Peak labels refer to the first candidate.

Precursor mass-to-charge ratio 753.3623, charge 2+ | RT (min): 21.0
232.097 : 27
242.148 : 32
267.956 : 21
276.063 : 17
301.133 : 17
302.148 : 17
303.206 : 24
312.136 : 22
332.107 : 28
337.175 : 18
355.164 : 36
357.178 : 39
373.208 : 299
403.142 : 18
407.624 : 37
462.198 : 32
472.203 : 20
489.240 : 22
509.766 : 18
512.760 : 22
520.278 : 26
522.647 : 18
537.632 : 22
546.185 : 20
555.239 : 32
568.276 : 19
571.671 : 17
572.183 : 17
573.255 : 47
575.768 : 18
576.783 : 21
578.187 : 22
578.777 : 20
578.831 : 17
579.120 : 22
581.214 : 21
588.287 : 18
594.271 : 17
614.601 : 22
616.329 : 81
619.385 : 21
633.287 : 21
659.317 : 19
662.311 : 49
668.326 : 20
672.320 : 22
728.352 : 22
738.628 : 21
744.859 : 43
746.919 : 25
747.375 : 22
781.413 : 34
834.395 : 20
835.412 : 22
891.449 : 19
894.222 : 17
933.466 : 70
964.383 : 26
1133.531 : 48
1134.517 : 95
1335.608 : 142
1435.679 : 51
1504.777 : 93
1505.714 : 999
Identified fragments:
y3: 373.21
y5: 616.33
y6: 747.38
y7: 834.40
y8: 933.47
y12: 1335.61
b3: 242.15
b4: 357.18
b5: 472.20
b6: 573.26
b7: 672.32
b11: 1133.53
b6-H2O: 555.24
p-NH3²⁺: 744.86
p: 1505.71
int. DDT: 332.11
int. SMKD: 462.20
Ranked matches:
* AVADDTVSMKDPQ(deam)K: low

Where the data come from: The analysed material came from Caulobacter vibrioides NA1000. Sample conditions: strain: NA1000; material: whole cells. Proteins were proteolysed with trypsin. Measurements were performed with timsTOF Pro as the instrument.